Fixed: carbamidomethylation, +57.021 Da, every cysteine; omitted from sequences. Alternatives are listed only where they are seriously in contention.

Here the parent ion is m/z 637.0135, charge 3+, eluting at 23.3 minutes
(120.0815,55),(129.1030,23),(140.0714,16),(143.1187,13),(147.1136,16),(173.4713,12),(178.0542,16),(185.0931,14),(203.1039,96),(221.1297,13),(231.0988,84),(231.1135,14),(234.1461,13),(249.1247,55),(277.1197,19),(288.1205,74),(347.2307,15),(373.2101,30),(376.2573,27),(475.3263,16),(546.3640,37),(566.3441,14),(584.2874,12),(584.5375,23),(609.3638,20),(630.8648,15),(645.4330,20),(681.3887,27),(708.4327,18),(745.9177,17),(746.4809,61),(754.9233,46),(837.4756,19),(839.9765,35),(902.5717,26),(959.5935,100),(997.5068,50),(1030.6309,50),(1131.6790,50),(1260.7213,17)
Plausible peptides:
1. TEGIFTETAGGVTVAVTKK 0.99
Formula: C84H141N21O29; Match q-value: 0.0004; Protein's organism: Kuenenia stuttgartiensis; Residues whose order the peaks leave open: T1-E2, G11-V12, T17-K18
Peak identities: Imm-F (120.0815), y_1-H2O (129.1030), y_1 (147.1136), a_2 (203.1039), internal-FT-CO (221.1297), b_2 (231.0988), internal-FT-H2O (231.1135), internal-FT (249.1247), b_3 (288.1205), y_3 (376.2573), y_4 (475.3263), y_5 (546.3640), y_12++ (566.3441), y_13++ (630.8648), y_6 (645.4330), y_14++ (681.3887), y_15-H2O++ (745.9177), y_7 (746.4809), y_15++ (754.9233), y_17++ (839.9765), y_9 (902.5717), y_10 (959.5935), y_11 (1030.6309), y_12 (1131.6790), y_13 (1260.7213)

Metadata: The sample derives from Candidatus Kuenenia stuttgartensis. Recorded for this sample: run type: fraction series; strain: CSTR1; material: cell extract; extract: size exclusion fraction F18 (0.5 mL); fraction: F18. The protease here was trypsin. Instrument and fragmentation method: Orbitrap Fusion, HCD.